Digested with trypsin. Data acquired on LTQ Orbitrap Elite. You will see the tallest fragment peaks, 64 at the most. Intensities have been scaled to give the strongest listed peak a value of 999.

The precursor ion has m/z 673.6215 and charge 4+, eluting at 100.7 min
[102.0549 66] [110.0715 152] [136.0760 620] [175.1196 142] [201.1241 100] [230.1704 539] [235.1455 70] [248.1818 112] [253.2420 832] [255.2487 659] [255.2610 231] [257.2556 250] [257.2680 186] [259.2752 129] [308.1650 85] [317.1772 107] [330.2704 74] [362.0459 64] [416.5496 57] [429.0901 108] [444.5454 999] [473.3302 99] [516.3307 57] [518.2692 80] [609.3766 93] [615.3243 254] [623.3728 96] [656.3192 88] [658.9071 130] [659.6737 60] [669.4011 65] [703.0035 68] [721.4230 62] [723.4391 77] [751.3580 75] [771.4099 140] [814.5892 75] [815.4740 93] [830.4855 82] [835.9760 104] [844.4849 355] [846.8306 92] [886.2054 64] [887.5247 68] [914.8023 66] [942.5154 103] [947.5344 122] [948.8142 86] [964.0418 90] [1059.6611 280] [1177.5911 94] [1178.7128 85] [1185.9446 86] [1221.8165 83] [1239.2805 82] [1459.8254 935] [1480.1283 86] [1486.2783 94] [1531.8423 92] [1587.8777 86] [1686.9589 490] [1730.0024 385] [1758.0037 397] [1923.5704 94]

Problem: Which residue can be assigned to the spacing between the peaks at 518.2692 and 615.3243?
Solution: The interval measures 97.0551 and matches proline (P), residue mass 97.0528.

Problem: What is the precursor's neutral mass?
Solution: The m/z less the proton mass (1.00728), all multiplied by 4, is 2690.457 Da.

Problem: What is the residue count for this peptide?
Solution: Residues: 20.

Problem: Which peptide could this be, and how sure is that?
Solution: NK[TMT6plex]ETK[TMT6plex]WVDLGGAYVGPTQNR
Assignment confidence: 99%

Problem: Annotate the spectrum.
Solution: 102.0549 E immonium; 136.0760 Y immonium; 175.1196 y(1); 230.1704 cleaved tag; 308.1650 y(5)^2+; 518.2692 y(4); 615.3243 y(5); 623.3728 b(6)^2+; 721.4230 b(8)-18^2+; 771.4099 y(7); 815.4740 b(10)^2+; 1059.6611 b(5); 1459.8254 b(8); 1686.9589 b(11); 1730.0024 a(12); 1758.0037 b(12)